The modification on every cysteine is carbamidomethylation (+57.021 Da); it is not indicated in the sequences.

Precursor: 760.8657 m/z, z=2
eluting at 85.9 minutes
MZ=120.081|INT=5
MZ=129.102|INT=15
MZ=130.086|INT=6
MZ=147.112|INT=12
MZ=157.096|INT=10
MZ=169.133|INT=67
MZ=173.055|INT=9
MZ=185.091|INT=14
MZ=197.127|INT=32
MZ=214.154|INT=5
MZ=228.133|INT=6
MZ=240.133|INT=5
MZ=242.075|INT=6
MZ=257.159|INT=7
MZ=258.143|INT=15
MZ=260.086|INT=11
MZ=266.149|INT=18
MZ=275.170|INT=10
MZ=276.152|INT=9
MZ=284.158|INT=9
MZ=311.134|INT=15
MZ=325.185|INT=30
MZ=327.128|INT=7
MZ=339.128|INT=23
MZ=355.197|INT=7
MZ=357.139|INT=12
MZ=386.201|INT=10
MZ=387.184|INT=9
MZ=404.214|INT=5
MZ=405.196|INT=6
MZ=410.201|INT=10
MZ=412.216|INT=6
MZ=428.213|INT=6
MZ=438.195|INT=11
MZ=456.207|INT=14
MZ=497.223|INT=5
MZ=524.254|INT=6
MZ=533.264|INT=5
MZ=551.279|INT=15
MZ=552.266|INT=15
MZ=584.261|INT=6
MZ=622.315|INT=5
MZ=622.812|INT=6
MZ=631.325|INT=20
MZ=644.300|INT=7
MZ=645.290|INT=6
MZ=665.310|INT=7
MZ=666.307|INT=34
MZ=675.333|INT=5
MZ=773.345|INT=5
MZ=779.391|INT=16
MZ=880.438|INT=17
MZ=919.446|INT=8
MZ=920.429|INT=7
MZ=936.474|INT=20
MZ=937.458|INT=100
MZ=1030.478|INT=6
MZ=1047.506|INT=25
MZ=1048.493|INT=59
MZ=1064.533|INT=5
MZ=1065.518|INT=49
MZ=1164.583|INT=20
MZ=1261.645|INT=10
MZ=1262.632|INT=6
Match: GDSPVQGTIN[Deamidated]FEQK (0.95)
Modified residues: deamidation on N10; Elemental formula: C65H101N17O25; Mass error: +0.9 ppm; Backbone bonds with an ion: 12 of 13; Measured neutral mass: 1519.717 Da; Residues the ladder does not order: G1-D2
Matched peaks:
mz,ion
937.458,y8
169.133,internal PV-CO
1048.493,y9-NH3
1065.518,y9
666.307,y5
197.127,internal PV
325.185,internal PVQ
1047.506,y9-H2O
339.128,b4-H2O
1164.583,y10
631.325,y11²⁺
266.149,internal SPV-H2O
880.438,y7
779.391,y6
258.143,y2-NH3
129.102,y1-H2O
551.279,y4
185.091,internal SP
456.207,b5
357.139,b4
147.112,y1
438.195,b5-H2O
260.086,b3
386.201,y3-H2O
275.170,y2
157.096,internal SP-CO
1261.645,y11
284.158,internal SPV
173.055,b2
387.184,y3-NH3
919.446,y8-H2O
257.159,y2-H2O
920.429,y8-NH3
622.812,y11-NH3²⁺
428.213,a5
228.133,internal VQ
130.086,y1-NH3
412.216,internal SPVQ
584.261,b6
524.254,y9-H2O²⁺
242.075,b3-H2O
533.264,y9²⁺
404.214,y3
622.315,y11-H2O²⁺
120.081,immonium F

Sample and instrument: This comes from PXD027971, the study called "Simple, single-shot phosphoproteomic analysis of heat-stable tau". The study's record names Macaca mulatta and Rattus norvegicus. The sample: material: dorsolateral prefrontal cortex; time: 19.5 years of age; age group: aged, low tau phosphorylation; extract: heat-stable fraction, TiO2 phosphopeptide enrichment. The digest was prepared with trypsin. Note that the instrument was Q Exactive.